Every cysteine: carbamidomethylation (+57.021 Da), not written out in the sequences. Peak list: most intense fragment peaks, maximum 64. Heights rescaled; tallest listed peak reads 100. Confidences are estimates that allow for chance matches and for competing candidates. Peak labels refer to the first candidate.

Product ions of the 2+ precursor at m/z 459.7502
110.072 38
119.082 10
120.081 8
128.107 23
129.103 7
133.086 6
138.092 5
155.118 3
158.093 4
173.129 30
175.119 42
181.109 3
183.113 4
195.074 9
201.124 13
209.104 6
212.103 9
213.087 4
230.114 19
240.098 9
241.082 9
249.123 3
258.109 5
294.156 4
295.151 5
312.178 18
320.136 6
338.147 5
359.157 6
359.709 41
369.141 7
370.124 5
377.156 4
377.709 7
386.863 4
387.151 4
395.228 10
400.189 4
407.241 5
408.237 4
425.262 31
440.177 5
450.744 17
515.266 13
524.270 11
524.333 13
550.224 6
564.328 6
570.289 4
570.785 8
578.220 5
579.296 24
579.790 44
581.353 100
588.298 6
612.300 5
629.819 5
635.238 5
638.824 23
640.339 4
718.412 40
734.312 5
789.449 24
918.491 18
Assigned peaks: 110.072 -> H immonium; 158.093 -> y(1)-NH3; 175.119 -> y(1); 181.109 -> int(AH-CO); 209.104 -> int(AH); 294.156 -> int(HGV); 295.151 -> y(2)-NH3; 312.178 -> y(2); 320.136 -> b(3)-H2O; 338.147 -> b(3); 359.709 -> y(6)²⁺; 377.156 -> b(4)-H2O; 395.228 -> y(7)²⁺; 407.241 -> int(HGVL); 408.237 -> y(3)-NH3; 425.262 -> y(3); 450.744 -> parent-H2O²⁺; 524.333 -> y(4); 564.328 -> y(5)-NH3; 581.353 -> y(5); 718.412 -> y(6); 789.449 -> y(7); 918.491 -> parent
Assignment: EAHGVLHR (0.99)
Formula: C39H63N15O11; Error: +2.9 ppm; Share of listed intensity explained: 53%; Cleavages seen: 7 of 7; Source protein: Coagulation factor VII (F7, P08709); Observed mass: 917.486 Da; Residues whose order the peaks leave open: none

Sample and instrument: Sampled organism(s): Homo sapiens. MS/MS fragmentation: HCD.